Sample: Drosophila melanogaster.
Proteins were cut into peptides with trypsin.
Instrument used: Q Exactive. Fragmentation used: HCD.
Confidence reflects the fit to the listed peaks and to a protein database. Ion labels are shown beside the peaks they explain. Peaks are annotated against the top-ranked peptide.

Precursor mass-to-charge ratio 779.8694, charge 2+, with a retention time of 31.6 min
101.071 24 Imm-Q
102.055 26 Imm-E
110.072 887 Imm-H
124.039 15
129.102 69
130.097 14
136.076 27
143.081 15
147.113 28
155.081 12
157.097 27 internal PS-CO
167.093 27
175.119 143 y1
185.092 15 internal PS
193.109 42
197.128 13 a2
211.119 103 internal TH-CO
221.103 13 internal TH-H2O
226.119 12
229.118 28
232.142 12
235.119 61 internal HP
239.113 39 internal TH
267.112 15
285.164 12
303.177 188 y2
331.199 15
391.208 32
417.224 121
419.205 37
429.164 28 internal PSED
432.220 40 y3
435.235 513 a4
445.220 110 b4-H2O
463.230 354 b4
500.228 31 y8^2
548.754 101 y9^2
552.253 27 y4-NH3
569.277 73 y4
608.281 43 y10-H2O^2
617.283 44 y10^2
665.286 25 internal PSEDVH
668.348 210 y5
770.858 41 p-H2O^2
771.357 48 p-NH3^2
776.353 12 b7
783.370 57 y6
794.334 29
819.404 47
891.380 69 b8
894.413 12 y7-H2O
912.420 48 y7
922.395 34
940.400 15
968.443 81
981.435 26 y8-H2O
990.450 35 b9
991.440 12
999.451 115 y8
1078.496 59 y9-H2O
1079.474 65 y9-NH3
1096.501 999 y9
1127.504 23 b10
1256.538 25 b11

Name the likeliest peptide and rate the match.
(pyro)-QLTHPSEDVHEQR, probability 99%

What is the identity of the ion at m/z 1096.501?
It is y9 at m/z 1096.501: the last 9 residues (PSEDVHEQR), charge 1+.

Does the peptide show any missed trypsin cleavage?
No missed cleavages.

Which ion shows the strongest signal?
Peak m/z 1096.501 -> y9: the last 9 residues (PSEDVHEQR), charge 1+.

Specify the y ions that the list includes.
y1, y2, y3, y4, y5, y6, y7, y8, y9 and y10.